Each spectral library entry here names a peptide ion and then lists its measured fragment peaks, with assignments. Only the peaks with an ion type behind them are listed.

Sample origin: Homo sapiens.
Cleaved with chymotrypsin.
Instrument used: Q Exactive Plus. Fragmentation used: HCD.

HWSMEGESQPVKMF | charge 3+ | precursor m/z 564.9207
101.071	196	immonium Q
102.055	494	immonium E
104.053	168	immonium M
110.071	359	immonium H
120.081	749	immonium F
166.086	343	y1
169.133	252	int PV-CO
187.071	322	int EG
197.128	309	int PV
198.087	119	int SQ-H2O
216.097	346	int SQ
228.171	119	int VK
296.150	241	a2
297.125	142	y2
311.174	388	y5 2+
324.145	586	b2
325.222	417	int PVK
411.179	143	b3
425.221	571	y3
456.262	473	int PVKM
524.205	140	b4-H2O
524.289	113	y4
542.217	305	b4
621.342	999	y5
671.259	532	b5
728.279	514	b6
732.376	157	y6-NH3
839.305	99	b7-H2O
857.320	531	b7
926.350	165	b8-H2O
1072.417	131	b9
Match probability: 99%

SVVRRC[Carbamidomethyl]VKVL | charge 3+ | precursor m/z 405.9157
132.102	317	y1
159.112	235	a2
187.107	51	b2
231.170	37	y2
379.706	22	b6 2+
399.911	26	prec-H2O 3+
400.239	103	prec-NH3 3+
429.243	26	b7 2+
484.777	28	b8-NH3 2+
493.288	999	b8 2+
506.808	66	y8-NH3 2+
515.320	29	y8 2+
533.817	167	b9-H2O 2+
542.823	275	b9 2+
840.445	39	b7-NH3
Match probability: 99%

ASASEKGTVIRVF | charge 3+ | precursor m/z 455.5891
102.055	99	immonium E
120.081	999	immonium F
131.081	285	a2
159.076	212	b2
166.086	331	y1
421.255	77	y3
460.290	141	y8 2+
534.339	147	y4
568.325	177	y10 2+
591.340	163	b12-H2O 2+
594.841	83	y11-H2O 2+
603.845	200	y11 2+
633.403	82	y5
647.362	167	y12 2+
791.477	389	y7
919.574	110	y8
Match probability: 99%